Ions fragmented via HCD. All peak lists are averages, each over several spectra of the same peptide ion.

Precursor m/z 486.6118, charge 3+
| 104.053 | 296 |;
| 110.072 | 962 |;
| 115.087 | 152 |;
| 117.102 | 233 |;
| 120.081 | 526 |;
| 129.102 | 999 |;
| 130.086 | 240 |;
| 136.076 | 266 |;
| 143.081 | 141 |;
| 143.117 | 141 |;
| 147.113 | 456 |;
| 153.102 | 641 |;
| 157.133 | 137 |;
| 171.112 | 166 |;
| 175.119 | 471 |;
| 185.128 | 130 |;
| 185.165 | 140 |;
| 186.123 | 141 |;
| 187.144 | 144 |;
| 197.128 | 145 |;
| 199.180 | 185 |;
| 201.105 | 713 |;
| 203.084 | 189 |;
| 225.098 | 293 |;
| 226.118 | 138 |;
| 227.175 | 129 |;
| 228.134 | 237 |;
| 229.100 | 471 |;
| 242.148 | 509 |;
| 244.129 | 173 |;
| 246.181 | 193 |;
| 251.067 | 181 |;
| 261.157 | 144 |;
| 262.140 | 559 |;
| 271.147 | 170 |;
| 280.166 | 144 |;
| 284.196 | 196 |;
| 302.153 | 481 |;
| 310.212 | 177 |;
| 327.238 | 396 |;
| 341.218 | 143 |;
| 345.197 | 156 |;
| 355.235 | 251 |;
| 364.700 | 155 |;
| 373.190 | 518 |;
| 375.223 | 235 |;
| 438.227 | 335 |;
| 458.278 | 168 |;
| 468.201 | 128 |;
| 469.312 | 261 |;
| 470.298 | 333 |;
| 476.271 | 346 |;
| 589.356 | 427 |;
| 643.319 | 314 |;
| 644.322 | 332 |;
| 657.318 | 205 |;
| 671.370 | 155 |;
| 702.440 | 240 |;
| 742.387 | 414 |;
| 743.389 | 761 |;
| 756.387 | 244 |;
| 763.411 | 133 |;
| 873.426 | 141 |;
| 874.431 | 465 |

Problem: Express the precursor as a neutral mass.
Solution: Using (m/z − 1.00728) × 3, the mass is 1456.814 Da.

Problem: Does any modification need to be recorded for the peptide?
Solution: Yep: deamidation on N12.

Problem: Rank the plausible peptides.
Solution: VQGKDEVILTLN[+0.9840]K
Conf.: 99%

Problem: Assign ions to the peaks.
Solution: [(129.102, "y1-H2O"), (262.140, "y2"), (147.113, "y1"), (589.356, "y5"), (476.271, "y4"), (756.387, "b7"), (702.440, "y6"), (130.086, "y1-NH3"), (228.134, "b2"), (375.223, "y3"), (657.318, "b6"), (244.129, "y2-H2O"), (671.370, "y12-NH3 2+")]

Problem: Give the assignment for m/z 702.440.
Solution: The peak at m/z 702.440 belongs to y6, i.e. the last 6 residues (ILTLNK), charge 1+.

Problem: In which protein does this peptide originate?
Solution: DNA-directed RNA polymerase subunit alpha (rpoA, P0A7Z4), residues 92 to 104.

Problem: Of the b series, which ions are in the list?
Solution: b2, b6 and b7.